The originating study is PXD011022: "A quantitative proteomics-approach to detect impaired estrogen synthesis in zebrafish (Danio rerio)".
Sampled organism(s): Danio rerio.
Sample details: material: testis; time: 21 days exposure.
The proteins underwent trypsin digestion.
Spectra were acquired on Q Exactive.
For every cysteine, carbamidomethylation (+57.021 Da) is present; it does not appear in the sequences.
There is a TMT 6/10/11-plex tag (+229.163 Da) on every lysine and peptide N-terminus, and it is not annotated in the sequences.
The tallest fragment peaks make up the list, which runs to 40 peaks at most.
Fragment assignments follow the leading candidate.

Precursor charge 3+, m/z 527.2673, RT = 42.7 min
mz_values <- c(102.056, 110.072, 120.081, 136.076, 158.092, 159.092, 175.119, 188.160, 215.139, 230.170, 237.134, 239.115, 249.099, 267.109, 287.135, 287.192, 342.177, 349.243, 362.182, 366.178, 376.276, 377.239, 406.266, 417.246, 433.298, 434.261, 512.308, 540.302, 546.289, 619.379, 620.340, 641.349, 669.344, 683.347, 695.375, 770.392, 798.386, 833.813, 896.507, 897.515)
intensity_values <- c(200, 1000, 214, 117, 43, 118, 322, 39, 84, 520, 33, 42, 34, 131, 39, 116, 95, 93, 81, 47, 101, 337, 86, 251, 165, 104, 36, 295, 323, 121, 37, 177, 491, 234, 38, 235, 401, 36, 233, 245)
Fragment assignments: 175.119 [y1]; 417.246 [y3]; 546.289 [y4]; 683.347 [y5]; 342.177 [y5^2]; 377.239 [b1]; 540.302 [b2]; 669.344 [b3]; 798.386 [b4]; 158.092 [y1-NH3]; 287.135 [y2-NH3]; 349.243 [a1]; 512.308 [a2]; 641.349 [a3]; 770.392 [a4]; 237.134 [int(VH)]; 239.115 [int(HE-CO)]; 249.099 [int(HE-H2O)]; 267.109 [int(HE)]; 366.178 [int(EVH)]; 102.056 [E immonium]; 110.072 [H immonium]; 120.081 [F immonium]; 136.076 [Y immonium]; 230.170 [cleaved tag]
Proposed peptides:
1) FYEEVHELER | 0.99
Formula: C69[13C]4H107N16[15N]O22 | Calculated mass: 1578.7881 Da | Precursor mass error: -5.1 ppm | Share of listed intensity explained: 78% | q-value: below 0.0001 | Order not shown by the fragments: L8-E9